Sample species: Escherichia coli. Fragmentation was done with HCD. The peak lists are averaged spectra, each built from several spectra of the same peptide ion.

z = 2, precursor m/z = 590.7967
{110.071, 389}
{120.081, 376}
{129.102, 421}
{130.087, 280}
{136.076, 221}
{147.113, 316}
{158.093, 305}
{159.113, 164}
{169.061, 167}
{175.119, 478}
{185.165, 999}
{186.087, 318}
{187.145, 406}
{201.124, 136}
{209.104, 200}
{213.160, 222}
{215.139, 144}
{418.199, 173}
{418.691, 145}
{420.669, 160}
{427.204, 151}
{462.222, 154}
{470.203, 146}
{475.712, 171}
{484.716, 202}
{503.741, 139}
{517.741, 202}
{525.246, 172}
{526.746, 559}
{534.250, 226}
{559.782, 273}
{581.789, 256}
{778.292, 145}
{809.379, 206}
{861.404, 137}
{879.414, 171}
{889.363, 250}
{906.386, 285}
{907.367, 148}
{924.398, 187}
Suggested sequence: LVDIVEPTEK, carrying a potassium ion in place of a proton (+37.956 Da) at an undetermined site (likely, 80%); alternatively something unlisted (unlikely, 20%)
Peak labels:
* 147.113 = y1
* 427.204 = y7(2+)
* 484.716 = y8(2+)
* 534.250 = y9(2+)
* 213.160 = b2
* 129.102 = y1-H2O
* 130.087 = y1-NH3
* 418.199 = y7-H2O(2+)
* 418.691 = y7-NH3(2+)
* 475.712 = y8-H2O(2+)
* 525.246 = y9-H2O(2+)
* 185.165 = a2
* 581.789 = prec-H2O(2+)